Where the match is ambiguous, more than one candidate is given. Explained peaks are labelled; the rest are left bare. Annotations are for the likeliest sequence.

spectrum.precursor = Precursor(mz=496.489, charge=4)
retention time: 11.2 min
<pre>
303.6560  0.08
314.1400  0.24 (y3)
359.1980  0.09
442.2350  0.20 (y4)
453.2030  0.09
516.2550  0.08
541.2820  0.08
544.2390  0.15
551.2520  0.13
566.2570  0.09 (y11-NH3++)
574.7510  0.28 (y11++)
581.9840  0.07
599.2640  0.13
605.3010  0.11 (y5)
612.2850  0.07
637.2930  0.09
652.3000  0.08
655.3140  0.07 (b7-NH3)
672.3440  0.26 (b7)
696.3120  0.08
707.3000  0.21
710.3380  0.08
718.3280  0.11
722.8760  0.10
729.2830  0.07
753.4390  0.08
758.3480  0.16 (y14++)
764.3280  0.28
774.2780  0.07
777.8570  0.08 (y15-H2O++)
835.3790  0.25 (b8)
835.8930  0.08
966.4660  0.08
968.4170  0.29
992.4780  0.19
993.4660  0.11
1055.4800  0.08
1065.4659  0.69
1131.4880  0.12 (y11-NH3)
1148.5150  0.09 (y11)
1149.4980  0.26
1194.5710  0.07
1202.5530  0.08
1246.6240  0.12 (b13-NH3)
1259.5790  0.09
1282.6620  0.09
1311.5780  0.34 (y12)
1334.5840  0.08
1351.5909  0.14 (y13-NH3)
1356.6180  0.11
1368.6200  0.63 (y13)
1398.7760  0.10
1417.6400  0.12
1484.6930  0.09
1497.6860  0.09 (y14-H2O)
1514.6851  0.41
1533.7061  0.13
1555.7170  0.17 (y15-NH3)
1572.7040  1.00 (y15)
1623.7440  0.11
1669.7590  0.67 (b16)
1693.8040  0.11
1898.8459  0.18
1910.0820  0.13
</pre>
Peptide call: GQKPGFGYGGRASDYKSAH 90%
Modifications: none
Elemental formula: C87H127N27O27
Cleavages seen: 8 of 18
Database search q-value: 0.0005
Protein's organism: Rattus norvegicus
Residues the ladder does not order: G1-P4, G9-D14, S17-H19

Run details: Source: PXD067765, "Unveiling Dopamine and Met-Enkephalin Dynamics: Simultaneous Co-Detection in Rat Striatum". The sample is from Rattus norvegicus. Enzyme: none (no digestion step). Measured on timsTOF Pro 2.